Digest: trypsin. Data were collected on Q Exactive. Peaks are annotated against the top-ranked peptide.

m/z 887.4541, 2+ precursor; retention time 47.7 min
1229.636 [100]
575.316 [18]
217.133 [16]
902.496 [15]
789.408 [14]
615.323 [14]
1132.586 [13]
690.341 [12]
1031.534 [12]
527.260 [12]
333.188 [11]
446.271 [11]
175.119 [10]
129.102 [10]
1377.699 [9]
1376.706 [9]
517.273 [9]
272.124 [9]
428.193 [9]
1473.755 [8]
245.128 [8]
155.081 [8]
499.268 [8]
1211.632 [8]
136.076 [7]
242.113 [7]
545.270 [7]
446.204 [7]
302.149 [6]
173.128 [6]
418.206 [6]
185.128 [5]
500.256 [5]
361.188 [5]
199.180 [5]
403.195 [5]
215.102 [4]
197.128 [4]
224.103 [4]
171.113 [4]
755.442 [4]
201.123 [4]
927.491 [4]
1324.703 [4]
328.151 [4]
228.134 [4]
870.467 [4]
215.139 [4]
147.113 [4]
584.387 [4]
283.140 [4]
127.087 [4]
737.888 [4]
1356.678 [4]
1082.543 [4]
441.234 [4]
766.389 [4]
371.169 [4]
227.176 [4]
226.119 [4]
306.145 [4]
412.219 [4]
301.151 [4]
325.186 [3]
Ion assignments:
* 127.087 = internal GP-CO
* 129.102 = a2+
* 155.081 = internal GP
* 171.113 = internal IG
* 175.119 = y1+
* 215.102 = internal VD
* 217.133 = internal PF-CO
* 224.103 = internal SGP-H2O
* 226.119 = b3-H2O+
* 242.113 = internal SGP
* 245.128 = internal PF
* 283.140 = b4-H2O+
* 301.151 = b4+
* 302.149 = internal GPF
* 328.151 = internal PTE
* 333.188 = y3+
* 441.234 = internal PTEL
* 446.271 = y4+
* 517.273 = a6+
* 527.260 = b6-H2O+
* 545.270 = b6+
* 575.316 = y5+
* 615.323 = y11++
* 690.341 = y6+
* 789.408 = y7+
* 902.496 = y8+
* 1031.534 = y9+
* 1132.586 = y10+
* 1211.632 = y11-H2O+
* 1229.636 = y11+
* 1376.706 = y12+
* 1377.699 = y12+ M+1
* 1473.755 = y13+
Possible peptides:
  VGSGPFPTELVDEIGTR (near certain, 99%)
Mods: none | Theoretical neutral mass: 1772.8945 Da | Cleavages seen: 12 of 16 | Observed mass: 1772.894 Da | Stretches of unproven order: V1-G4, G15-T16